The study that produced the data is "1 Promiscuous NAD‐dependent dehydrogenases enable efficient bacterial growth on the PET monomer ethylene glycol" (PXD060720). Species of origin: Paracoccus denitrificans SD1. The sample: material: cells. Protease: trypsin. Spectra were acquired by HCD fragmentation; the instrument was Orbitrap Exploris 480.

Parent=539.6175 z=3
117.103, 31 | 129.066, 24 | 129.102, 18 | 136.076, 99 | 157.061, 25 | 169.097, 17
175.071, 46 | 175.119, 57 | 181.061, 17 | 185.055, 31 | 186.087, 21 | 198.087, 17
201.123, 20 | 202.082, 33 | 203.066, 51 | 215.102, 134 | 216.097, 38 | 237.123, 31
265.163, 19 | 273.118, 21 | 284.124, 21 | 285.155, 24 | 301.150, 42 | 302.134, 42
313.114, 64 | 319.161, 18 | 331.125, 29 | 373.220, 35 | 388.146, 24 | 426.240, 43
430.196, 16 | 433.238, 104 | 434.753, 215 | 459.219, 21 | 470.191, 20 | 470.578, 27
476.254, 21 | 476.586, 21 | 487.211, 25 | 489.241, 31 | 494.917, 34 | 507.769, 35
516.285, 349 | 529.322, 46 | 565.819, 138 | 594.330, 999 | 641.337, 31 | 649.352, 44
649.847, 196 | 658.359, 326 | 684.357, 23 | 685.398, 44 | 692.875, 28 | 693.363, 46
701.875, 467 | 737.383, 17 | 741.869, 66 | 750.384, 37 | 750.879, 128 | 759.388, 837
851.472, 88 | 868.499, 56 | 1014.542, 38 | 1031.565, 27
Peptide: VN[+0.9840]SQGVYPIERPTR (prob. 99%)
Backbone bonds with an ion: 11 of 13 | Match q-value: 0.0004 | Protein: Polysaccharide export protein (Pden_1559, A1B2B5) | Protein's organism: Paracoccus denitrificans
Marked peaks: [(136.076, "Y immonium"), (175.071, "internal N[+0.9840]S-CO"), (175.119, "y1+"), (185.055, "internal N[+0.9840]S-H2O"), (186.087, "internal QG"), (198.087, "internal SQ-H2O"), (203.066, "internal N[+0.9840]S"), (215.102, "b2+"), (216.097, "internal SQ"), (265.163, "y4++"), (273.118, "internal SQG"), (284.124, "b3-H2O+"), (285.155, "internal QGV"), (302.134, "b3+"), (313.114, "internal N[+0.9840]SQ-H2O"), (331.125, "internal N[+0.9840]SQ"), (373.220, "y3+"), (388.146, "internal N[+0.9840]SQG"), (426.240, "y7-NH3++"), (430.196, "b4+"), (434.753, "y7++"), (459.219, "a5+"), (470.191, "b5-NH3+"), (487.211, "b5+"), (507.769, "y8-NH3++"), (516.285, "y8++"), (529.322, "y4+"), (565.819, "y9++"), (594.330, "y10++"), (641.337, "y5-NH3+"), (649.352, "y11-H2O++"), (649.847, "y11-NH3++"), (658.359, "y5+"), (692.875, "y12-H2O++"), (693.363, "y12-NH3++"), (701.875, "y12++"), (750.384, "y13-H2O++"), (750.879, "y13-NH3++"), (759.388, "y13++"), (851.472, "y7-NH3+"), (868.499, "y7+"), (1014.542, "y8-NH3+"), (1031.565, "y8+")]